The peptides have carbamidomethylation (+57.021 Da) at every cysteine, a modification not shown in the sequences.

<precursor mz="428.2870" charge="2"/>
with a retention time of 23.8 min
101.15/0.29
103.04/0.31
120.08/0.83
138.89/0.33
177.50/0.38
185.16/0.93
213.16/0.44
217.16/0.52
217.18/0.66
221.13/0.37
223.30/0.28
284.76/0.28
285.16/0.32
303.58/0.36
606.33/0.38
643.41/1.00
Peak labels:
- 185.16: a(2)
- 213.16: b(2)
- 643.41: y(5)
First choice: VLLELLR
Conf.: 30%
Alternative assignments: VLLEILR (30%)
Mass alone cannot separate the I and L versions.
Measured neutral mass: 854.559 Da

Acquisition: Digestion: trypsin. Instrument and fragmentation method: Q Exactive HF, HCD.